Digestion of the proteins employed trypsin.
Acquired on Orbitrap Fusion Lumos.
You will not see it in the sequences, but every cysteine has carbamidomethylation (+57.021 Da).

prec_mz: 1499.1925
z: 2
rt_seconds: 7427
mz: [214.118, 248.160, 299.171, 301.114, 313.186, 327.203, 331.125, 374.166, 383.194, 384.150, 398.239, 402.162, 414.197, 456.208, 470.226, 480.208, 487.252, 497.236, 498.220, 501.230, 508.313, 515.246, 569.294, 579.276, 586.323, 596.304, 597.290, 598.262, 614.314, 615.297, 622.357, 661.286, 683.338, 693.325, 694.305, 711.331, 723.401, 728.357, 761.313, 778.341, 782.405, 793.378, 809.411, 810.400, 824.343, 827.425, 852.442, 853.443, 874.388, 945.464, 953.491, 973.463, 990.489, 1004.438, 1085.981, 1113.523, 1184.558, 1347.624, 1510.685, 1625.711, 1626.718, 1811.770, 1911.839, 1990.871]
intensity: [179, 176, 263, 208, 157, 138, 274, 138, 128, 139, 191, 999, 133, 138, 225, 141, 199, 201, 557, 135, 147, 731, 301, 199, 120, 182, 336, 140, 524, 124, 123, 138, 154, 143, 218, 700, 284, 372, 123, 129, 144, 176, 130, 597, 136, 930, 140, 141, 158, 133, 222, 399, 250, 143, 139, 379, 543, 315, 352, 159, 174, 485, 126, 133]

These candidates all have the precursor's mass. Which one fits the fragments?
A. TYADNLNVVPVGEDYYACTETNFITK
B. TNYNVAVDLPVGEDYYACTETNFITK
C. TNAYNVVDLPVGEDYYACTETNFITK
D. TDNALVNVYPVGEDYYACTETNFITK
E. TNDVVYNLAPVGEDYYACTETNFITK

Pick D, TDNALVNVYPVGEDYYACTETNFITK. Number of matched b and y ions: 14 for A, 14 for B, 14 for C, 20 for D and 15 for E.

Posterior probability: 99%
Peak assignments:
- 248.160: y2 +TK
- 508.313: y4 +FI
- 622.357: y5 +N
- 723.401: y6 +T
- 852.442: y7 +E
- 953.491: y8 +T
- 1113.523: y9 +C
- 1184.558: y10 +A
- 1347.624: y11 +Y
- 1510.685: y12 +Y
- 1625.711: y13 +D
- 1811.770: y15 +GE
- 1085.981: y18 2+ +YPV
- 331.125: b3 +TDN
- 402.162: b4 +A
- 515.246: b5 +L
- 614.314: b6 +V
- 728.357: b7 +N
- 827.425: b8 +V
- 990.489: b9 +Y
- 1990.871: y17-NH3
- 384.150: b4-H2O
- 497.236: b5-H2O
- 498.220: b5-NH3
- 596.304: b6-H2O
- 597.290: b6-NH3
- 711.331: b7-NH3
- 809.411: b8-H2O
- 810.400: b8-NH3
- 973.463: b9-NH3
- 374.166: a4
- 487.252: a5
- 586.323: a6
- 214.118: VN internal
- 299.171: NAL internal
- 301.114: DNA internal
- 313.186: VNV internal
- 327.203: LVN internal
- 383.194: PVGE internal
- 398.239: NALV internal
- 414.197: DNAL internal
- 661.286: PVGEDY internal
- 853.443: y7 13C
- 1626.718: y13 13C